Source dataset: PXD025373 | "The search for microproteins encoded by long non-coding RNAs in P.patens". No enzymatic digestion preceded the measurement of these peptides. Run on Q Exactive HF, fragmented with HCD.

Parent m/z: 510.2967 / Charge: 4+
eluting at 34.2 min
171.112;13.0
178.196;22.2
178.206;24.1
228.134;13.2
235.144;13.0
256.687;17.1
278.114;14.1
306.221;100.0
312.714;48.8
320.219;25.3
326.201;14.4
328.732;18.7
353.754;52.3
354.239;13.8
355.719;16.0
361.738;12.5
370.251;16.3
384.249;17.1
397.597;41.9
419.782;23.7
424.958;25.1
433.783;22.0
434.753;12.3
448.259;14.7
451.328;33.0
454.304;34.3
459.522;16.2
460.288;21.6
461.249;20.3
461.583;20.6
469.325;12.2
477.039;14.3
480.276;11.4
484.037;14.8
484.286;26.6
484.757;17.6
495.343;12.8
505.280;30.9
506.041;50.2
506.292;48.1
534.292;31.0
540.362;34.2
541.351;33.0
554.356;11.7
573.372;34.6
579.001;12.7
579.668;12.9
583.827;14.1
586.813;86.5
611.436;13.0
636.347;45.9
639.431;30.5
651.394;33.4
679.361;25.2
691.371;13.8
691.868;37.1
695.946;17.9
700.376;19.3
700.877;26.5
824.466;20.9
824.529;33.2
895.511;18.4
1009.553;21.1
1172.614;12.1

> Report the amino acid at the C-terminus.
That is serine (S).

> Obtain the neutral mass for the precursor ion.
2037.158 Da, i.e. (m/z − 1.00728) × 4.

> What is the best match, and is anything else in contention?
ARKLAVQVYNAGGHLRVVS
Probability: 0.99

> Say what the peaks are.
586.813 = y11++ | 506.041 = parent-NH3++++ | 506.292 = parent-NH3++++ M+1 | 636.347 = y12++ | 691.868 = y13-NH3++ | 573.372 = y5 | 540.362 = b5 | 505.280 = y10++ | 639.431 = b6 | 700.877 = y13++ M+1 | 320.219 = b6++ | 433.783 = b8++ | 460.288 = y4 | 1009.553 = y10 | 700.376 = y13++ | 895.511 = y9 | 384.249 = b7++ | 355.719 = y6++ | 448.259 = y9++ | 691.371 = y13-H2O++ | 611.436 = a6 | 579.001 = b16+++ | 469.325 = b4 | 1172.614 = y11